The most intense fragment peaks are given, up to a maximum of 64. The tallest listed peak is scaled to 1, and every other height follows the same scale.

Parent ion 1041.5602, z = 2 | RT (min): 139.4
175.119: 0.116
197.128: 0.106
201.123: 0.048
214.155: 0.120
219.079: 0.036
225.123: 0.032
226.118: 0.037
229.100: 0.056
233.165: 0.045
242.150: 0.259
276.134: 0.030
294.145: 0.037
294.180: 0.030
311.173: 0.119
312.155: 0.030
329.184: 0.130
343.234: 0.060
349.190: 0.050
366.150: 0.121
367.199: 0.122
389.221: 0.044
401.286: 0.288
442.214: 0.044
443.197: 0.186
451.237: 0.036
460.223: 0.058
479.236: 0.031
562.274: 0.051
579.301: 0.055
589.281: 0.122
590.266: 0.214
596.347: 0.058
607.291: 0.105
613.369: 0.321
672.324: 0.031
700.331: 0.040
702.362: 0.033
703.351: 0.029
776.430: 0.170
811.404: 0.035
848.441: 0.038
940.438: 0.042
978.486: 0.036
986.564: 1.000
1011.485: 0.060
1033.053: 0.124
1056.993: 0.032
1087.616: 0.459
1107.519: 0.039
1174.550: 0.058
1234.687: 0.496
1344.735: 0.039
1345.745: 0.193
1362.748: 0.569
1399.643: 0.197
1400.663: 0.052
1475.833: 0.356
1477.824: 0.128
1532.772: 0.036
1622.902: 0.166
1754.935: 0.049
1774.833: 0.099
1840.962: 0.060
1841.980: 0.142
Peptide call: QLSMFIQFTPIYPDIIR
Confidence in the match: near certain, 99%
Runners-up: none
Mods: none | Elemental formula: C99H152N22O25S | Precursor error: +1.9 ppm | Explained intensity: 77% | Organism: Bdellovibrio bacteriovorus | Neutral mass: 2081.106 Da | Order not fixed by the main ion series: Q1-L2, P10-I11, P13-D14
Assigned peaks:
175.119: 0.116 y1
197.128: 0.106 ?
201.123: 0.048 int(LS)
214.155: 0.120 a2
219.079: 0.036 int(SM)
225.123: 0.032 b2-NH3
226.118: 0.037 ?
229.100: 0.056 ?
233.165: 0.045 ?
242.150: 0.259 b2
276.134: 0.030 int(QF)
294.145: 0.037 ?
294.180: 0.030 ?
311.173: 0.119 b3-H2O
312.155: 0.030 b3-NH3
329.184: 0.130 b3
343.234: 0.060 ?
349.190: 0.050 ?
366.150: 0.121 int(SMF)
367.199: 0.122 ?
389.221: 0.044 int(FIQ)
401.286: 0.288 y3
442.214: 0.044 b4-H2O
443.197: 0.186 b4-NH3
451.237: 0.036 ?
460.223: 0.058 b4
479.236: 0.031 int(LSMF)
562.274: 0.051 ?
579.301: 0.055 a5
589.281: 0.122 b5-H2O
590.266: 0.214 b5-NH3
596.347: 0.058 y5-NH3
607.291: 0.105 b5
613.369: 0.321 y5
672.324: 0.031 ?
700.331: 0.040 ?
702.362: 0.033 b6-H2O
703.351: 0.029 b6-NH3
776.430: 0.170 y6
811.404: 0.035 ?
848.441: 0.038 b7
940.438: 0.042 ?
978.486: 0.036 b8-NH3
986.564: 1.000 y8
1011.485: 0.060 ?
1033.053: 0.124 prec-NH3 2+
1056.993: 0.032 ?
1087.616: 0.459 y9
1107.519: 0.039 ?
1174.550: 0.058 ?
1234.687: 0.496 y10
1344.735: 0.039 y11-H2O
1345.745: 0.193 ?
1362.748: 0.569 y11
1399.643: 0.197 ?
1400.663: 0.052 ?
1475.833: 0.356 y12
1477.824: 0.128 ?
1532.772: 0.036 ?
1622.902: 0.166 y13
1754.935: 0.049 ?
1774.833: 0.099 ?
1840.962: 0.060 y15
1841.980: 0.142 ?

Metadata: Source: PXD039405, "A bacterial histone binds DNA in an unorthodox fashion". Recorded for this sample: organism: Bdellovibrio bacteriovorus; material: cells; extract: whole cell extract; method: Q Exactive, HCD, 120 min gradient. The proteins had been digested by trypsin. Fragmentation = HCD.